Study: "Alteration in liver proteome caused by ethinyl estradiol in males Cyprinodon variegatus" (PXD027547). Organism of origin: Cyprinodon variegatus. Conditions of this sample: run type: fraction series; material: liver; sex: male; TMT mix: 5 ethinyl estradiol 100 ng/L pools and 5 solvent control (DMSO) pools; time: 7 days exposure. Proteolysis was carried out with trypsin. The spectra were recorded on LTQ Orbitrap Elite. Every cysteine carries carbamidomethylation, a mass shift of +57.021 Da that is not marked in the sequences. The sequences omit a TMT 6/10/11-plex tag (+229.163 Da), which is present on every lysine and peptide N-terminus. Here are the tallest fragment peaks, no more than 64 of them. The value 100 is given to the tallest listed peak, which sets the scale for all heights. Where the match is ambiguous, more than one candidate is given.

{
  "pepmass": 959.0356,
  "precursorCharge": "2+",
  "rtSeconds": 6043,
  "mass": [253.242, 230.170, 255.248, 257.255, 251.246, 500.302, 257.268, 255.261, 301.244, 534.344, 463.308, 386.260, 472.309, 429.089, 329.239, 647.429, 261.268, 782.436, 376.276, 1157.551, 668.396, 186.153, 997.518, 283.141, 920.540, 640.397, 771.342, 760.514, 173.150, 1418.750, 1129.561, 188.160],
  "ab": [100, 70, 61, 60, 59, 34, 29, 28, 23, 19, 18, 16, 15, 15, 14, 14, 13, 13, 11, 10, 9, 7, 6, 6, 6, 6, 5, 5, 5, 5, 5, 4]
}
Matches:
- VGNPANTNCLIASK, probability 0.99
Elemental formula: C76[13C]8H143N21[15N]2O25S; Calculated mass: 1916.0555 Da; Precursor mass error: +0.6 ppm; Backbone bonds with an ion: 11 of 13; Measured neutral mass: 1916.057 Da; Order not fixed by the main ion series: P4-A5, T7-N8
Peaks accounted for: 230.170 (intact tag) | 283.141 (int(NPA)) | 301.244 (a1) | 329.239 (b1) | 376.276 (y1) | 386.260 (b2) | 463.308 (y2) | 472.309 (a3) | 500.302 (b3) | 534.344 (y3) | 640.397 (a5) | 647.429 (y4) | 668.396 (b5) | 760.514 (y5) | 782.436 (b6) | 920.540 (y6) | 997.518 (b8) | 1129.561 (a9) | 1157.551 (b9)